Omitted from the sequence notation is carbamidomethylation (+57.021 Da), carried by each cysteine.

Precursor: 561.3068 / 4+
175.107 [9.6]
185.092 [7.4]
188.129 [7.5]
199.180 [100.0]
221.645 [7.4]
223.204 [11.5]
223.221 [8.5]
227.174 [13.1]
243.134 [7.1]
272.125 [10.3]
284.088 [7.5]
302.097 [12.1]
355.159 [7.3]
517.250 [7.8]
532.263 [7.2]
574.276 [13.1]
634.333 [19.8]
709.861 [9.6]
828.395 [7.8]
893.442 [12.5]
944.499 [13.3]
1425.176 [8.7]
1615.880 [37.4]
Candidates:
* IIEGDVVVIRYEGPKGGPGMR, 60%
Neutral mass: 2241.198 Da
Peak assignments:
175.107 [9.6] "?"
185.092 [7.4] "?"
188.129 [7.5] "?"
199.180 [100.0] "a2"
221.645 [7.4] "?"
223.204 [11.5] "?"
223.221 [8.5] "?"
227.174 [13.1] "b2"
243.134 [7.1] "IE internal"
272.125 [10.3] "GDV internal"
284.088 [7.5] "EGD-H2O internal"
302.097 [12.1] "EGD internal"
355.159 [7.3] "?"
517.250 [7.8] "y5"
532.263 [7.2] "?"
574.276 [13.1] "y6"
634.333 [19.8] "?"
709.861 [9.6] "?"
828.395 [7.8] "?"
893.442 [12.5] "?"
944.499 [13.3] "?"
1425.176 [8.7] "?"
1615.880 [37.4] "y15"

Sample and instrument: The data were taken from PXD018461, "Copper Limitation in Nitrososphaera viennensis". The sample analysed here came from Nitrososphaera viennensis EN76. Conditions of this sample: strain: EN76; material: cells; treatment: copper limitation (TETA chelator); time: 13 days; extract: TRIzol protein extract. Digested with trypsin. Acquisition was done on Q Exactive Plus. The peak lists were processed by MaxQuant, which moves fragments of known charge to their 1+ m/z.